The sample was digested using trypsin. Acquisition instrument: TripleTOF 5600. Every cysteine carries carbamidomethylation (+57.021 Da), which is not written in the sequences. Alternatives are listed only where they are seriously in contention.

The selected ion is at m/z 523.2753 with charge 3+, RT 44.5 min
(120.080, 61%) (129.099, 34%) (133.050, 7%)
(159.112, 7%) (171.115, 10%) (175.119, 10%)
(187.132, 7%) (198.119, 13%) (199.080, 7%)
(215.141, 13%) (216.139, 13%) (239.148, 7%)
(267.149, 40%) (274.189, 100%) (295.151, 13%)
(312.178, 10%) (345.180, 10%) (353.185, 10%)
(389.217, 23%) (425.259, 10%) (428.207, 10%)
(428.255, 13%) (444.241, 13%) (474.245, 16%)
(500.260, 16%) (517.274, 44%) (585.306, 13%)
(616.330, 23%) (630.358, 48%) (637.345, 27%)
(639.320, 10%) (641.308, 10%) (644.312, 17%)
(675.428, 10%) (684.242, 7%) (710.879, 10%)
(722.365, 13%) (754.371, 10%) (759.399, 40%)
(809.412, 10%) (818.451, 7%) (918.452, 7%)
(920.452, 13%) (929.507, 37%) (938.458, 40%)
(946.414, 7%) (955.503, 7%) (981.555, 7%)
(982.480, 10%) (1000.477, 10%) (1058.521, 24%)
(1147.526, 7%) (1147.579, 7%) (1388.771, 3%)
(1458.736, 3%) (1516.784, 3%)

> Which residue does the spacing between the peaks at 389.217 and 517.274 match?
That is a gap of 128.057, so it matches glutamine (Q) (residue mass 128.059).

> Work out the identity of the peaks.
120.08 = immonium F | 171.12 = internal GL | 175.12 = y(1)+ | 267.15 = a(2)+ | 274.19 = y(2)+ | 345.18 = internal SKE | 389.22 = y(3)+ | 517.27 = y(4)+ | 585.31 = y(10)-NH3++ | 630.36 = y(5)+ | 637.35 = y(11)++ | 639.32 = b(5)+ | 710.88 = y(12)++ | 759.40 = y(6)+ | 809.41 = b(7)+ | 920.45 = b(8)-H2O+ | 929.51 = y(8)+ | 938.46 = b(8)+

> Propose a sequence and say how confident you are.
FFSKEGLEIQDVR
Confidence in the match: secure, 99%

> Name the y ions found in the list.
y1, y2, y3, y4, y5, y6, y8, y11 and y12.

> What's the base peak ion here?
The ion y(2)+ accounts for m/z 274.189: the last 2 residues (VR), charge 1+.

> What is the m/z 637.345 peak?
The peak at m/z 637.345 is assigned to y(11)++, which represents the last 11 residues (SKEGLEIQDVR), charge 2+.